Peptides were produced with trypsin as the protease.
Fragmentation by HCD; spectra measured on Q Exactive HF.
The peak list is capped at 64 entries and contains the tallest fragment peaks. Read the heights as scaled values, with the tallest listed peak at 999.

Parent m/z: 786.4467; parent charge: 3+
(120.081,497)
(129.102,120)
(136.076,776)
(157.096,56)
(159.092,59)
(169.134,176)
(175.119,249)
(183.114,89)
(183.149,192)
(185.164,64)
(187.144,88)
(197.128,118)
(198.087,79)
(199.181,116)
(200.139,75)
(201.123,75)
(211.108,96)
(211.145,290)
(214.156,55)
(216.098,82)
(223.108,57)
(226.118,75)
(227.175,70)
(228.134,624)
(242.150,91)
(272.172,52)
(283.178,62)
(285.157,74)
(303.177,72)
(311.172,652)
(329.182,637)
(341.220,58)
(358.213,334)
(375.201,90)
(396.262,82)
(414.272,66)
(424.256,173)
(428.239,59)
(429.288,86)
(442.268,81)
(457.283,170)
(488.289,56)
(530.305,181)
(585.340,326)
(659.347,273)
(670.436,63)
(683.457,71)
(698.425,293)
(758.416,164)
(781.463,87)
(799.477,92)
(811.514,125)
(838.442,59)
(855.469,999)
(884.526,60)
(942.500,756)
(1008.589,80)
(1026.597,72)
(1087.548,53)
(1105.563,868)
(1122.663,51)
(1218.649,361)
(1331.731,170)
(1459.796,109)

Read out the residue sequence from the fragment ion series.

Precursor record: m/z 786.4467 | charge 3+ | neutral mass 2356.318 Da.

From the C-terminus, the y series, with water plus one proton (19.018) as its origin:
y1 175.119: +156.101 = R
y2 303.177: +128.058 = Q
y4 530.305: +227.128 = possibly A + R, or L/I + N, or Q + V (order not shown)
y5 659.347: +129.042 = E
y6 758.416: +99.069 = V
y7 855.469: +97.053 = P
y8 942.500: +87.031 = S
y9 1105.563: +163.063 = Y
y10 1218.649: +113.086 = L/I
y11 1331.731: +113.082 = L/I
y12 1459.796: +128.065 = Q
Delta mass, final y ion to intact peptide (MH+): 897.53 = residues left unassigned

The b-ion series, read from the N-terminus, with a start of 1.007 (one proton):
b2 228.134: +227.127 = possibly A + R, or L/I + N, or Q + V (order not shown)
b3 329.182: +101.048 = T
b4 442.268: +113.086 = L/I
b ion 799.477: +357.209 = residues left unassigned
b ion 1026.597: +227.120 = possibly A + R, or L/I + N, or Q + V (order not shown)

Between the cleavages of b 799.477 and y 1459.796, by the precursor mass: 99.06 = V

So far the sequence reads (227.127 Da)TL(357.209 Da)VQLLYSPVE(227.128 Da)QR, with masses in place of the unread parts. I and L are not distinguished.

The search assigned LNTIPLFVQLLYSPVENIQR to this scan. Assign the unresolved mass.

227.127 Da is LN, whose residues add up to 227.127.
357.209 Da is PLF, whose residues add up to 357.205.
227.128 Da is NI, whose residues add up to 227.127.
Calculated mass 2356.315 Da; observed 2356.318 Da.

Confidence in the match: high
Explained peaks: {"immonium F": 120.081, "immonium Y": 136.076, "int PV-CO": 169.134, "y1": 175.119, "int IP-CO": 183.149, "int PV": 197.128, "int NT-H2O": 198.087, "int LL-CO": 199.181, "a2": 200.139, "b2-NH3": 211.108, "int IP": 211.145, "int QL-CO": 214.156, "int NT": 216.098, "int LL": 227.175, "b2": 228.134, "int QL": 242.150, "y2": 303.177, "b3-H2O": 311.172, "b3": 329.182, "int VQL": 341.220, "int PLF": 358.213, "int FVQ": 375.201, "a4": 414.272, "b4-H2O": 424.256, "y7^2": 428.239, "b4": 442.268, "int PLFV": 457.283, "int LFVQ": 488.289, "y4": 530.305, "int PLFVQ": 585.340, "y5": 659.347, "int PLFVQL": 698.425, "y6": 758.416, "b7-H2O": 781.463, "b7": 799.477, "y7-NH3": 838.442, "y7": 855.469, "y8": 942.500, "b9-H2O": 1008.589, "b9": 1026.597, "y9-H2O": 1087.548, "y9": 1105.563, "b10-NH3": 1122.663, "y10": 1218.649, "y11": 1331.731, "y12": 1459.796}